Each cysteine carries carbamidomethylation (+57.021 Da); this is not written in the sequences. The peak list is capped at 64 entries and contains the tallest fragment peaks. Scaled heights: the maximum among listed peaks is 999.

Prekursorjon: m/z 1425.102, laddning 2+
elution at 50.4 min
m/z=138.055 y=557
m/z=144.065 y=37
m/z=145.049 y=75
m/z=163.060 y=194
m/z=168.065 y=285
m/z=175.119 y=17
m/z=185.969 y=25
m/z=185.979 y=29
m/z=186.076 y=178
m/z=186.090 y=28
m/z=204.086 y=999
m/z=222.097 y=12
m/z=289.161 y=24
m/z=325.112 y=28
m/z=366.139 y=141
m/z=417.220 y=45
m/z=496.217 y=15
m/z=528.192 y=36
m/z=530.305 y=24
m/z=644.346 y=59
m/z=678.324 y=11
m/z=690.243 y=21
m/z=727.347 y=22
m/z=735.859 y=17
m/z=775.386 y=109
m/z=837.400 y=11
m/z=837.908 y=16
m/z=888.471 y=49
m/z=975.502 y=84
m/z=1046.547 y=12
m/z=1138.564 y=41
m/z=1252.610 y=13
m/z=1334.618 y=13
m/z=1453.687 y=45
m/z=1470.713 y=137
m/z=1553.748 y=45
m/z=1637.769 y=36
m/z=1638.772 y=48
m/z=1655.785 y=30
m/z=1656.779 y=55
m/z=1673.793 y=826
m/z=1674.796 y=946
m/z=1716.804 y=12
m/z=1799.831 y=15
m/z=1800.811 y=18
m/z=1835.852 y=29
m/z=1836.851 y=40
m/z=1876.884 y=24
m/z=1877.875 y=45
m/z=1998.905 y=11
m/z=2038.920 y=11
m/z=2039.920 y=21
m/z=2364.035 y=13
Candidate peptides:
#1 FAN(HexNAc2Hex6)YSIMNLQNR - 90%
Modified residues: an N-glycan of composition HexNAc2Hex6 on N3
Molecular formula: C116H185N21O59S
Intensity explained: 85%
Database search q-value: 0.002
Source protein: Glutamate receptor ionotropic, NMDA 1 (Grin1, P35438)
Neutral mass: 2848.189 Da
Order not fixed by the main ion series: F1-A2
What each peak is: {"138.055": "HexNAc fragment", "144.065": "HexNAc fragment", "168.065": "HexNAc-2H2O", "175.119": "y1", "186.076": "HexNAc-H2O", "204.086": "HexNAc", "289.161": "y2", "366.139": "HexHexNAc", "417.220": "y3", "496.217": "b4", "528.192": "Hex2HexNAc", "530.305": "y4", "644.346": "y5", "678.324": "b6-H2O", "735.859": "Y0++", "775.386": "y6", "837.400": "Y1++", "837.908": "Y1++ isotope", "888.471": "y7", "975.502": "y8", "1138.564": "y9", "1252.610": "y10", "1470.713": "Y0", "1673.793": "Y1", "1674.796": "Y1 isotope", "1876.884": "Y2", "1877.875": "Y2 isotope", "2038.920": "Y3", "2039.920": "Y3 isotope"}

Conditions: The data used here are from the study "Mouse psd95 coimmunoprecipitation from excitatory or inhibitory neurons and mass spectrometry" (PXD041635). The sample was obtained from Mus musculus. Experimental condition: genotype: PSD95-GFP knock-in, Cre in CaMKII excitatory neurons; neuron type: excitatory; extract: GFP nanobody pull-down of PSD95 complexes. Enzymatic digestion was performed using trypsin. The instrument in this experiment was LTQ; ions were fragmented by HCD.